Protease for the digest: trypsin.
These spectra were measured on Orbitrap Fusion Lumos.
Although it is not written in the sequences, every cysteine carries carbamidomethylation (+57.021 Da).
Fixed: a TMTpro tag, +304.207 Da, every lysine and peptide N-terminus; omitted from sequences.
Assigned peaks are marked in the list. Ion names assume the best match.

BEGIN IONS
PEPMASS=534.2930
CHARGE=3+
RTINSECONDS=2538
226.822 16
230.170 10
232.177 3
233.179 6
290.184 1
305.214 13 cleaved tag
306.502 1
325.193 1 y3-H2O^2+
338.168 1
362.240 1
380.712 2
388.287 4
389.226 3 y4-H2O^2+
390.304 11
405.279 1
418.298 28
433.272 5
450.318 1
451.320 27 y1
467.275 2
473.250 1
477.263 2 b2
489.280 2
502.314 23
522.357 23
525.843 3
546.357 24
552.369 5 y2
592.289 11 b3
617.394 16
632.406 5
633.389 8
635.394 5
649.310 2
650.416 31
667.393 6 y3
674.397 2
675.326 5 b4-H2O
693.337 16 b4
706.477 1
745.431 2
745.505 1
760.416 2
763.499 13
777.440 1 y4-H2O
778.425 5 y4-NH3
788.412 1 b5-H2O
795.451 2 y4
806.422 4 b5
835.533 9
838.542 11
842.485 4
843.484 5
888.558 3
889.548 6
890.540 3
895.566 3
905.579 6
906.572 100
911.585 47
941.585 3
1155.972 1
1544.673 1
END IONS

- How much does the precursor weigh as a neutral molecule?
  It is 1599.857 Da, since (m/z − 1.00728) × 3 gives that value.

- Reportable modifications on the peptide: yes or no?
  No.

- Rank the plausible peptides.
  DGDTIQDTK - 99%

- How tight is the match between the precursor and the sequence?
  Using the theoretical m/z of 534.2940, one obtains an error of -1.8 ppm.

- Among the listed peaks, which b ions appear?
  b2, b3, b4 and b5.

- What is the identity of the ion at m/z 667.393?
  The peak at m/z 667.393 is y3: the last 3 residues (DTK), charge 1+.

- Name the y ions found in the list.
  y1, y2, y3 and y4.